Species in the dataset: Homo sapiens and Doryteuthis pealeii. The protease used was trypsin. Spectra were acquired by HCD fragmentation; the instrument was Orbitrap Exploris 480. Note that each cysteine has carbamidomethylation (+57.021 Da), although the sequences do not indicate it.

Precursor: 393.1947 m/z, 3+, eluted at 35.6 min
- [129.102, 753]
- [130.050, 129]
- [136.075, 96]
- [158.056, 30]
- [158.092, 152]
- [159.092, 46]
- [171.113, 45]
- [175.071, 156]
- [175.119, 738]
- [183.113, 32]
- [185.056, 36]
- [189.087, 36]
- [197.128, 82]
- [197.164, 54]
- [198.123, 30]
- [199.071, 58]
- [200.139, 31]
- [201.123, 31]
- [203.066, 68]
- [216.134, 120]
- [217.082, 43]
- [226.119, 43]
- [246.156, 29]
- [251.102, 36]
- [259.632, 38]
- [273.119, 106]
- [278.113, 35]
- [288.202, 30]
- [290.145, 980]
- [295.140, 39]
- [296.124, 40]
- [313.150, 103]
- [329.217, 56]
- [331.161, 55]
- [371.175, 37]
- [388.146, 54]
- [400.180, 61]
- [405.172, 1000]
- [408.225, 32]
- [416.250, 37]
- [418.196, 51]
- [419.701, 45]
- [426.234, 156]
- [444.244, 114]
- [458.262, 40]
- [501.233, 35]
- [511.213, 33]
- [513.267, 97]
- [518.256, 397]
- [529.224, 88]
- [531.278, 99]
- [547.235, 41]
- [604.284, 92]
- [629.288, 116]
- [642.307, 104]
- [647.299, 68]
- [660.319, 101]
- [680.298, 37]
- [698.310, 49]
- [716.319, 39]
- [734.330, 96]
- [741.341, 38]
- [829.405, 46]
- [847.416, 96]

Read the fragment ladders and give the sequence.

Precursor m/z 393.1947, charge 3+, neutral mass 1176.562 Da.

In the y series, reading runs from the C-terminus and begins at water plus a proton (19.018):
y1 175.119: +156.101 = R
y2 290.145: +115.026 = D
y3 405.172: +115.027 = D
y4 518.256: +113.084 = L/I
y5 647.299: +129.043 = E
y6 734.330: +87.031 = S
y7 847.416: +113.086 = L/I
Last y -> MH+ (whole peptide): 330.15 = a gap, not read here

b series, N-terminal residue first, counted from a proton (1.007):
b2 203.066: +202.059 = a gap (could be A + M, or D + S, in either order)
b3 331.161: +128.095 = K
b4 444.244: +113.083 = L/I
b5 531.278: +87.034 = S
b6 660.319: +129.041 = E

That gives <202.059>KLSELDDR; these steps do not settle the rest. L = Leu or Ile.

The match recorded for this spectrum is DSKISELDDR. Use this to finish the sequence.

202.059 Da is DS, whose residues add up to 202.059.
The whole peptide comes to 1176.562 Da, against 1176.562 measured.

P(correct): 99%
Ions assigned: 175.12 (y_1); 290.15 (y_2); 405.17 (y_3); 518.26 (y_4); 259.63 (y_4^2+); 647.30 (y_5); 734.33 (y_6); 847.42 (y_7); 203.07 (b_2); 331.16 (b_3); 444.24 (b_4); 531.28 (b_5); 660.32 (b_6); 158.09 (y_1-17); 273.12 (y_2-17); 388.15 (y_3-17); 501.23 (y_4-17); 629.29 (y_5-18); 716.32 (y_6-18); 829.41 (y_7-18); 185.06 (b_2-18); 313.15 (b_3-18); 426.23 (b_4-18); 513.27 (b_5-18); 642.31 (b_6-18); 175.07 (a_2); 416.25 (a_4); 183.11 (internal-IS-18); 189.09 (internal-SE-28); 198.12 (internal-SK-18); 199.07 (internal-SE-18); 201.12 (internal-IS); 216.13 (internal-SK); 217.08 (internal-SE); 329.22 (internal-SKI); 458.26 (internal-KISE)